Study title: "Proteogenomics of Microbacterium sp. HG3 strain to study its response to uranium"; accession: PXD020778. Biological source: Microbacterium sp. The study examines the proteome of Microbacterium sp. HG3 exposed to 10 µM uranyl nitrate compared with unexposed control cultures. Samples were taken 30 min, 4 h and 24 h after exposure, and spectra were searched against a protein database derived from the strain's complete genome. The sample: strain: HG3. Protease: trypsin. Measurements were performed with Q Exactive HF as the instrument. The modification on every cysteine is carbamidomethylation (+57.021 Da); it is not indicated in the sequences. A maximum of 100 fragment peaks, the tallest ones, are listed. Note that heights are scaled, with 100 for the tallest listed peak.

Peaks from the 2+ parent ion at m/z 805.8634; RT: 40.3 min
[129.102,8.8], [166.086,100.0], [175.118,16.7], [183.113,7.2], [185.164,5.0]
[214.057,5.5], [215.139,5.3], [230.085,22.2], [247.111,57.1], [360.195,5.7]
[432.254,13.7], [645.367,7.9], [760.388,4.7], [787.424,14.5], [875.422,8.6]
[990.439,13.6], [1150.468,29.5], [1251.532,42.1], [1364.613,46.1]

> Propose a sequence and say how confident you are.
VM(+15.99)LTCDDDNVGSIR [0.99]

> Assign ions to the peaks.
[(175.118, "y1 +R"), (432.254, "y4 +GSI"), (645.367, "y6 +NV"), (760.388, "y7 +D"), (875.422, "y8 +D"), (990.439, "y9 +D"), (1150.468, "y10 +C"), (1251.532, "y11 +T"), (1364.613, "y12 +L"), (247.111, "b2 +VM(+15.99)"), (360.195, "b3 +L"), (183.113, "b2-CH4SO"), (215.139, "internal LT")]

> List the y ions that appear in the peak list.
y1, y4, y6, y7, y8, y9, y10, y11 and y12.

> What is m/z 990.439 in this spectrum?
m/z 990.439 is y9: the last 9 residues (DDDNVGSIR), charge 1+.

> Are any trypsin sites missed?
None were missed.

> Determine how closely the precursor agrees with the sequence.
+2.9 ppm, based on a calculated m/z of 805.8611.